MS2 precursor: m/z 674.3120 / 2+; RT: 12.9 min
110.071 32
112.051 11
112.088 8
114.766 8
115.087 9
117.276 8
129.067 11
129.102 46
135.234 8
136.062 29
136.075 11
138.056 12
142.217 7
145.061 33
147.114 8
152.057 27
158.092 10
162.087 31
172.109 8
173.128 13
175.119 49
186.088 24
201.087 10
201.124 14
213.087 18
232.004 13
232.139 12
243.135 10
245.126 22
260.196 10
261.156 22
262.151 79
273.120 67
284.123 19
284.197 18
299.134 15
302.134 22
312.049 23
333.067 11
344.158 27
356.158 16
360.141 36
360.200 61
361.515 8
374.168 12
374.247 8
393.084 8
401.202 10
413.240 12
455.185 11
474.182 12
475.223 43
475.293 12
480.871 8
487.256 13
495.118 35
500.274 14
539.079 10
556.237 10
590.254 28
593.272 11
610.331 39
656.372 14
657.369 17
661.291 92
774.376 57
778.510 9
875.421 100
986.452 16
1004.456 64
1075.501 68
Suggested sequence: SGQAETLADDQGR
Confidence: almost certain
Monoisotopic mass: 1346.6062 Da; Share of listed intensity explained: 52%; Cleavages seen: 11 of 12; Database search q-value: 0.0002; Observed mass: 1346.609 Da
Assigned peaks: 112.088 = imm. R-17 | 145.061 = b2 | 158.092 = y1-17 | 175.119 = y1 | 186.088 = int GQ | 201.087 = int AE | 232.139 = y2 | 245.126 = a3 | 273.120 = b3 | 284.123 = int AET-18 | 302.134 = int AET | 344.158 = b4 | 360.200 = y3 | 401.202 = int TLAD | 455.185 = b5-18 | 475.223 = y4 | 556.237 = b6-18 | 590.254 = y5 | 661.291 = y6 | 774.376 = y7 | 875.421 = y8 | 986.452 = y9-18 | 1004.456 = y9 | 1075.501 = y10

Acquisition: The peptides result from digestion with trypsin. Instrument: Q Exactive; fragmentation: HCD.